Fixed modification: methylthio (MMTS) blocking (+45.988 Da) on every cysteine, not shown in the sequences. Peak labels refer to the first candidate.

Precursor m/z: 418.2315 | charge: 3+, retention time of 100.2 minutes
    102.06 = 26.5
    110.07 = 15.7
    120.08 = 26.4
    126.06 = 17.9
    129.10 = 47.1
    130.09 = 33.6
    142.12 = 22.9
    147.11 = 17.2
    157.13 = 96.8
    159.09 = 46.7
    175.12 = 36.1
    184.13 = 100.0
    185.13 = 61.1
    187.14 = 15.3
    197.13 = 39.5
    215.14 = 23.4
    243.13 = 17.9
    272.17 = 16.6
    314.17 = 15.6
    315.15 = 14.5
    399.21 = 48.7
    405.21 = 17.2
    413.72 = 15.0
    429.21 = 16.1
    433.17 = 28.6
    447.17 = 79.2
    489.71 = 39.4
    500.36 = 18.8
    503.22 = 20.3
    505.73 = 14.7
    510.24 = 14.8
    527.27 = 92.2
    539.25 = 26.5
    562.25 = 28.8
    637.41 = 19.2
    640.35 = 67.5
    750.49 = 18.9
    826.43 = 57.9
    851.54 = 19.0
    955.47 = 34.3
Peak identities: y1 (175.12), y3 (399.21), y4 (527.27), y5 (640.35), y6 (826.43), y6++ (413.72), y7 (955.47), b2 (185.13), y4-NH3 (510.24), y6-NH3++ (405.21), a2 (157.13), int. LE-CO (215.14), int. LE (243.13), int. ALE (314.17), int. LEW (429.21), imm. E (102.06), imm. H (110.07), imm. W (159.09)
Interpretation: IALEWIQSHR (confident)
Calculated mass: 1251.6724 Da | Protein match: Vacuole transporter chaperone complex subunit 5 (VTC5, P38966) | Measured neutral mass: 1251.673 Da | Order not shown by the fragments: I1-A2, S8-H9

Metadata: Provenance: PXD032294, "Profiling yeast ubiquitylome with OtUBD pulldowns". Sampled organism(s): Saccharomyces cerevisiae. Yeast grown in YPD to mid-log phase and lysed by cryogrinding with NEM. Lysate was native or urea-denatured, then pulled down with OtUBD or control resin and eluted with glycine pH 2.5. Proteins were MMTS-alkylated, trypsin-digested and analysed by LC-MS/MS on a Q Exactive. The sample: material: whole cell lysate, affinity pulldown eluate; medium: YPD; time: mid-exponential phase. The digesting enzyme was trypsin. Run on Q Exactive.